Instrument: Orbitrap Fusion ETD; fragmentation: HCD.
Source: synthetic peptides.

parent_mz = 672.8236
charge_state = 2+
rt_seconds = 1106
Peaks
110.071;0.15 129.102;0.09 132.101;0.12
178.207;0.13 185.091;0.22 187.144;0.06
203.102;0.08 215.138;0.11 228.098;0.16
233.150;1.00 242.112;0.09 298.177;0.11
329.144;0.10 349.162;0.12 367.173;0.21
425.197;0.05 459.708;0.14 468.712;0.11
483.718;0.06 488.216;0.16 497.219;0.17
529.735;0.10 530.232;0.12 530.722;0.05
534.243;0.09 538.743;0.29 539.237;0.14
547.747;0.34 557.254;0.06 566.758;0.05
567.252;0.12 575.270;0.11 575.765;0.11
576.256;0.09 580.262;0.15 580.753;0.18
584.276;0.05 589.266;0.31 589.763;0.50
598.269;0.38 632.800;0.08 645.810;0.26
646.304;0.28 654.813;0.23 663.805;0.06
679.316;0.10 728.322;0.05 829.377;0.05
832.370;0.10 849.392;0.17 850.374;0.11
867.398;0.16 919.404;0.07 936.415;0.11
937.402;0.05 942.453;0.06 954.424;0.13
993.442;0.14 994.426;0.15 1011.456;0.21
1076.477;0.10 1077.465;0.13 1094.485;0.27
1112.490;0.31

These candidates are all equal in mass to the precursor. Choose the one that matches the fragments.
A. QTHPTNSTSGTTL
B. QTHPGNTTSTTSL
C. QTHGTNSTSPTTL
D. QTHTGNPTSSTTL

Final answer: A, QTHPTNSTSGTTL. A count of matched b and y ions gives 8 for A, 2 for B, 5 for C and 5 for D.

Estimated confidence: 0.99
Fragment annotation: {"Imm-H": 110.071, "y1": 132.101, "int(TT-H2O)": 185.091, "int(TT)": 203.102, "y2-H2O": 215.138, "y2": 233.150, "b3-H2O": 349.162, "b3": 367.173, "b8-H2O++": 425.197, "b9-H2O++": 468.712, "b10-H2O++": 497.219, "b11-H2O++": 547.747, "b12-H2O++": 598.269, "precursor-H2O++": 663.805, "b6": 679.316, "b8-H2O": 849.392, "b8-NH3": 850.374, "b8": 867.398, "b9-H2O": 936.415, "b9-NH3": 937.402, "b9": 954.424, "b10-H2O": 993.442, "b10-NH3": 994.426, "b10": 1011.456, "b11-H2O": 1094.485, "b11": 1112.490}